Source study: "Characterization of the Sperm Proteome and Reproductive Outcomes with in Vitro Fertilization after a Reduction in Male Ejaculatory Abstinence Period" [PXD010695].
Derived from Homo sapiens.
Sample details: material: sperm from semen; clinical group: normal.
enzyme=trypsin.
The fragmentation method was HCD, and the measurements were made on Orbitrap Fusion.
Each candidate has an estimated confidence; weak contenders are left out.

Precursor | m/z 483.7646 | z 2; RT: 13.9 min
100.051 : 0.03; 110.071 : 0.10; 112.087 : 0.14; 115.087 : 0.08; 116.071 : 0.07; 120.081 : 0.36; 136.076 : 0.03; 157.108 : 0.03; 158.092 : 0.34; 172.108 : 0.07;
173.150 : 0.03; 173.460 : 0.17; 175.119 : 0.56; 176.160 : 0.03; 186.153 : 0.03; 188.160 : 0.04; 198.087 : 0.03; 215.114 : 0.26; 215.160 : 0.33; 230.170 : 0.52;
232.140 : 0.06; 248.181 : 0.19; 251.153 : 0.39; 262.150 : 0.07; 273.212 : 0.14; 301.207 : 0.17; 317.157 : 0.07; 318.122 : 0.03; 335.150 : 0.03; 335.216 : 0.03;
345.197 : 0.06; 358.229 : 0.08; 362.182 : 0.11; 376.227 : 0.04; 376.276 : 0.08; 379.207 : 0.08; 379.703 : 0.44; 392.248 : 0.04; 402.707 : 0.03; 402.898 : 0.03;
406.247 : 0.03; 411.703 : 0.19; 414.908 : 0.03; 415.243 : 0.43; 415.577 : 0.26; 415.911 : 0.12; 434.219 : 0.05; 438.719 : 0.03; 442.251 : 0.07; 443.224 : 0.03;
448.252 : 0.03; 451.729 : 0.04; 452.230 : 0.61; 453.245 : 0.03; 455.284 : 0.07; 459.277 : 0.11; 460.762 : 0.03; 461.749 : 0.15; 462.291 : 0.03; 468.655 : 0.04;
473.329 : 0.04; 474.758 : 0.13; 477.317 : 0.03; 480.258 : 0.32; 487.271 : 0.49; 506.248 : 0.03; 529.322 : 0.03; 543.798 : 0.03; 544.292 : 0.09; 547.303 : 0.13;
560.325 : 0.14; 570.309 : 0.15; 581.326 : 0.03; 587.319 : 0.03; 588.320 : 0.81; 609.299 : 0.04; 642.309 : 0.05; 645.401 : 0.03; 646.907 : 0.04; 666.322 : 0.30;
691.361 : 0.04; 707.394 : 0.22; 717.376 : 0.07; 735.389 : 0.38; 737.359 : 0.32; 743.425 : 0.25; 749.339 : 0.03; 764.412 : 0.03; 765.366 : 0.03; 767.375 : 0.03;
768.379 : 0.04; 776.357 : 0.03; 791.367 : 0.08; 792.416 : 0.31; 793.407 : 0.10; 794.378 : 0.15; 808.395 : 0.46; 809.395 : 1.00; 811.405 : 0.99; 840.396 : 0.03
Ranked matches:
#1 [TMT6plex]-AGETFGR, firm, 99%
Modified residues: a TMT 6/10/11-plex tag on the N-terminus
Precursor error: +1.4 ppm
Explained intensity: 41%
Cleavages seen: 6 of 6
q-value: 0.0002
Source protein: Hydrocephalus-inducing protein homolog (HYDIN, Q4G0P3)
Measured neutral mass: 965.515 Da
Labelled peaks:
588.320  b4
175.119  y1
230.170  intact tag
487.271  b3
735.389  b5
120.081  Imm-F
158.092  y1-NH3
480.258  y4
792.416  b6
666.322  y6
215.114  y2-NH3
707.394  a5
301.207  b1
570.309  b4-H2O
112.087  Imm-R-NH3
560.325  a4
273.212  a1
474.758  p-H2O++
459.277  a3
362.182  y3-NH3
358.229  b2
379.207  y3
717.376  b5-H2O
232.140  y2
609.299  y5
764.412  a6
157.108  y1-H2O